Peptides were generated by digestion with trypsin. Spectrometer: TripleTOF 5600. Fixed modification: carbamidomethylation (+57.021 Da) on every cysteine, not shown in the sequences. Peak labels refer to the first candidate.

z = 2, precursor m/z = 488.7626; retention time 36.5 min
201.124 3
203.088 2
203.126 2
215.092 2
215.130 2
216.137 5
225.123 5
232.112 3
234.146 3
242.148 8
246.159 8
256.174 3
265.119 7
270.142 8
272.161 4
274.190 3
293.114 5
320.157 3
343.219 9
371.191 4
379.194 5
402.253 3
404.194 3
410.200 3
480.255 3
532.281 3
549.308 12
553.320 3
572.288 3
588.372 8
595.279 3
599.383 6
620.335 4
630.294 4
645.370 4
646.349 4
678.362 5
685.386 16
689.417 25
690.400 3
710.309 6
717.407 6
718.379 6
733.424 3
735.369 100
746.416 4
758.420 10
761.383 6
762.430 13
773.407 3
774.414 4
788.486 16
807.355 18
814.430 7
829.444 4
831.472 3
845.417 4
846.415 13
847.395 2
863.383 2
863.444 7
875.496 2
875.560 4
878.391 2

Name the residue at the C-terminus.
Arginine [R].

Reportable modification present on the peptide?
No modifications to list.

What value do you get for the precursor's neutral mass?
By the relation M = (m/z − 1.00728) × 2, M is 975.511 Da.

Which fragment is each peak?
735.369: y6, 846.415: y7-NH3, 549.308: y4, 242.148: b2, 863.444: y7, 225.123: b2-NH3, 678.362: y5, 845.417: y7-H2O, 274.190: y2, 532.281: y4-NH3, 410.200: b4-H2O, 480.255: p-NH3++, 402.253: y3

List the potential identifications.
LQGEFQVR
Match confidence: confident, 99%